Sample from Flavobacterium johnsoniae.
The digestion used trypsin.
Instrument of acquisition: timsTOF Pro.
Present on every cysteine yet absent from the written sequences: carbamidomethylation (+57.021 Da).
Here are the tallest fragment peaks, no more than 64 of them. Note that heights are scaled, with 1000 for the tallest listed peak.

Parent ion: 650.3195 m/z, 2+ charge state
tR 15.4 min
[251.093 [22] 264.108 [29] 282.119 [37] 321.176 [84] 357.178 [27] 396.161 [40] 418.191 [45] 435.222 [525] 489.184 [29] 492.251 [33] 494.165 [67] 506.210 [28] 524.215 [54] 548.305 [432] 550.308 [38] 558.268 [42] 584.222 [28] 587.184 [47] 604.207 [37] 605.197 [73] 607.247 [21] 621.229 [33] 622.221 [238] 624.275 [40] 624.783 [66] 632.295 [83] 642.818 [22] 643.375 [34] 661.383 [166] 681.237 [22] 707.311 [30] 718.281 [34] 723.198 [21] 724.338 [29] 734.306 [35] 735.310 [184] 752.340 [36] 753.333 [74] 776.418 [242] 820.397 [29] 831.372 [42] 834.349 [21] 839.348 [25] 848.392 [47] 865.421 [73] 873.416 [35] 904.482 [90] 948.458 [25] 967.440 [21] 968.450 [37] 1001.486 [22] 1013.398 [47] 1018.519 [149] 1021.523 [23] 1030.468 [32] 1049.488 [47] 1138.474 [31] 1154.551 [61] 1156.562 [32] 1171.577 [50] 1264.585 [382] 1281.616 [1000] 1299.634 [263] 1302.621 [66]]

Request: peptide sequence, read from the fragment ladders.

The precursor has m/z 650.3195 and charge 2+, which gives a neutral mass of 1298.624 Da.

y ladder, starting at 19.018 for water plus a proton, read from the C-terminus:
y? 321.176: +302.158 = a stretch that the mass alone does not identify
y? 435.222: +114.046 = N
y? 548.305: +113.083 = L/I
y? 661.383: +113.078 = L/I
y? 776.418: +115.035 = D
y? 904.482: +128.064 = Q
y? 1018.519: +114.037 = N
y? 1171.577: +153.058 = H(+15.99)
Delta (MH+ - last y): 128.05 = Q

b fragments, read from the N-terminus, starting with one proton (1.007):
b? 282.119: +281.112 = a stretch that the mass alone does not identify
b? 396.161: +114.042 = N
b? 524.215: +128.054 = Q
b? 752.340: +228.125 = maybe D + L/I, or E + V; order not shown
b? 865.421: +113.081 = L/I

These steps get as far as QH[Oxidation]NQDLLN{302.158}, leaving the gaps open. Any L could be I.

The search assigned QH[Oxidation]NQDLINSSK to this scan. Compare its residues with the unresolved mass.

302.158 Da is SSK, whose residues add up to 302.159.
The whole peptide comes to 1298.621 Da, against 1298.624 measured.

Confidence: good
Annotation: y3 (321.176) | y4 (435.222) | y5 (548.305) | y6 (661.383) | y7 (776.418) | y8 (904.482) | y9 (1018.519) | y10 (1171.577) | b2 (282.119) | b3 (396.161) | b4 (524.215) | b6 (752.340) | b7 (865.421) | y4-NH3 (418.191) | y6-H2O (643.375) | y9-NH3 (1001.486) | y10-NH3 (1154.551) | b2-H2O (264.108) | b4-H2O (506.210) | b5-H2O (621.229) | b5-NH3 (622.221) | b6-NH3 (735.310) | b7-NH3 (848.392) | a6 (724.338) | parent (1299.634) | int(QDL) (357.178)